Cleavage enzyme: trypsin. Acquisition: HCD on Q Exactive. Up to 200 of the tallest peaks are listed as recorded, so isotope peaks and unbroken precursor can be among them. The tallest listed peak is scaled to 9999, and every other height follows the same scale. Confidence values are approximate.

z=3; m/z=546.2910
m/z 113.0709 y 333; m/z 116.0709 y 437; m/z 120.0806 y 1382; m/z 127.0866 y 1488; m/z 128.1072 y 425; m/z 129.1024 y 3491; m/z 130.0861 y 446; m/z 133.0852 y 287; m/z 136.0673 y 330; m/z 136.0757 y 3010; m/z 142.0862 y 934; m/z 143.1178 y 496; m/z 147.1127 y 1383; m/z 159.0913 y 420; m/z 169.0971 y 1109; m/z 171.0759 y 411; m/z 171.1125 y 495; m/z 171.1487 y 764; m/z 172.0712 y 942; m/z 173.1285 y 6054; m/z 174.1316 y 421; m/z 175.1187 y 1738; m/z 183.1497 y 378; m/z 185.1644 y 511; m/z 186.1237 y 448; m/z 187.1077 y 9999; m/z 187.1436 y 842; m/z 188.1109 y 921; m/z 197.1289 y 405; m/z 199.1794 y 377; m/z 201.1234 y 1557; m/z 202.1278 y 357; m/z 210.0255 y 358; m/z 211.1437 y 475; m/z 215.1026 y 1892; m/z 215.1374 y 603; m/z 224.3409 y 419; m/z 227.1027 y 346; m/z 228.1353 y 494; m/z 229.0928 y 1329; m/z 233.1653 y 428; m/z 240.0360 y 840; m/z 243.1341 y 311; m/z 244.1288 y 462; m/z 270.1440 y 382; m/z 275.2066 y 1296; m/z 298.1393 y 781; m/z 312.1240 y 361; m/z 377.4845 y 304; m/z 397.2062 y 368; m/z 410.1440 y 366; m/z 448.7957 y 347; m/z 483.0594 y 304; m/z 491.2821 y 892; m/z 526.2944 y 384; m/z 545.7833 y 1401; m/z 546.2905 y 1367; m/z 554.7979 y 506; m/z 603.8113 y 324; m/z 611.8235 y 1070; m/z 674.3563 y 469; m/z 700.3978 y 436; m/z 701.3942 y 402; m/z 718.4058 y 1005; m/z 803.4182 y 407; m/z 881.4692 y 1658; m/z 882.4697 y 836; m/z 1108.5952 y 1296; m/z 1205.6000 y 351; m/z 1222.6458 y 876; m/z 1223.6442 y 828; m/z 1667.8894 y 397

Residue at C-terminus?
Lysine, K.

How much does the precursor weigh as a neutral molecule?
A neutral mass of 1635.851 Da follows from (m/z − 1.00728) × 3.

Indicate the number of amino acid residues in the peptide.
The peptide is 15 residues long.

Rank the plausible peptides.
DVTVNGGLYNLTDKK
Estimated confidence: 99%

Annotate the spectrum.
147.11 y1
275.21 y2
491.28 y4
718.41 y6
881.47 y7
526.29 y9^2+
1108.60 y10
554.80 y10^2+
1222.65 y11
611.82 y11^2+
215.10 b2
129.10 y1-18
130.09 y1-17
700.40 y6-18
1205.60 y11-17
298.14 b3-18
397.21 b4-18
187.11 a2
546.29 precursor^3+
143.12 int. GL-28
171.11 int. GL
172.07 int. NG
173.13 int. VT-28
187.14 int. LT-28
197.13 int. LT-18
201.12 int. VT
215.14 int. LT
228.14 int. NL
229.09 int. NGG
244.13 int. DK
136.08 Imm-Y
174.13 int. VT-28 13C
188.11 a2 13C
202.13 int. VT 13C
882.47 y7 13C
1223.64 y11 13C

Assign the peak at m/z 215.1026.
Ion b2 is the peak at m/z 215.1026: the first 2 residues (DV), charge 1+.